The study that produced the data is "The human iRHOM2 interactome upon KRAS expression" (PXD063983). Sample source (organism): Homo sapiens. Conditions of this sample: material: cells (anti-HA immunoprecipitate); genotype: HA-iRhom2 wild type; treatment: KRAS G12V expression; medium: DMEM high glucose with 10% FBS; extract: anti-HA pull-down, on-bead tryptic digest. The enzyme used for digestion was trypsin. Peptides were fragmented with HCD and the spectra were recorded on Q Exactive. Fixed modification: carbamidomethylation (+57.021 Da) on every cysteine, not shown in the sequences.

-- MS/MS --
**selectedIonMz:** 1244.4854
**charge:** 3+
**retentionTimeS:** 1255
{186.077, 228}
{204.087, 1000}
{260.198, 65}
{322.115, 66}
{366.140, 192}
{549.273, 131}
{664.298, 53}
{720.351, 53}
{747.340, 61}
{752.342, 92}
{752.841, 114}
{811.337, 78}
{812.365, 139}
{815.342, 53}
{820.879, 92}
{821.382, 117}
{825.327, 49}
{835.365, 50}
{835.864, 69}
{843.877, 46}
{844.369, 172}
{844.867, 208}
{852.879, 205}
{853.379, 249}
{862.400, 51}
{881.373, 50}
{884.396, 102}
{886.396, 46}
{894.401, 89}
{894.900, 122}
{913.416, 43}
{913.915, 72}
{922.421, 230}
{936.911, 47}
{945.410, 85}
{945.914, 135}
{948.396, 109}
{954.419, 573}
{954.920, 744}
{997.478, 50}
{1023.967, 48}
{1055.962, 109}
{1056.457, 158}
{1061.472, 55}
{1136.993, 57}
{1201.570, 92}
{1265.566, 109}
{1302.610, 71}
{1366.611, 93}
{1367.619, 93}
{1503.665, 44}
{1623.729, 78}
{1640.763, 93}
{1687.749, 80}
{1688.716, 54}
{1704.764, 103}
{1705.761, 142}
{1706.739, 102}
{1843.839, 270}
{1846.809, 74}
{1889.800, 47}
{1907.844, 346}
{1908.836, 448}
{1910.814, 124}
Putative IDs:
- SN(+2026.69)HTGFLHM(+15.99)DCEIK (confidence 90%)
Modifications: an N-glycan of composition HexNAc2Hex10 on N2 and oxidation on M9
Elemental formula: C147H235N23O84S2
Calculated monoisotopic mass: 3730.4266 Da
Mass error: +2.1 ppm
Matched intensity: 67%
Bond coverage: 9 of 13
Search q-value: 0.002
Species: Homo sapiens
Neutral mass: 3730.434 Da
Order not fixed by the main ion series: S1-N2, G5-F6, C11-E12, I13-K14
What each peak is: HexNAc-H2O (186.077); HexNAc (204.087); y2+ (260.198); b3-NH3+ (322.115); HexHexNAc (366.140); y4+ (549.273); y5+ (664.298); y6-CH4SO+ (747.340); y12++ (752.342); y12++ isotope (752.841); y6+ (811.337); Y0++ (852.879); Y0++ isotope (853.379); y7-CH4SO+ (884.396); y7+ (948.396); Y1++ (954.419); Y1++ isotope (954.920); y8-CH4SO+ (997.478); Y2++ (1055.962); Y2++ isotope (1056.457); y8+ (1061.472); Y3++ (1136.993); y10-CH4SO+ (1201.570); y10+ (1265.566); y11-CH4SO+ (1302.610); y11+ (1366.611); y11+ isotope (1367.619); y12+ (1503.665); Y0+ (1704.764); Y0+ isotope (1705.761); Y1+ (1907.844); Y1+ isotope (1908.836)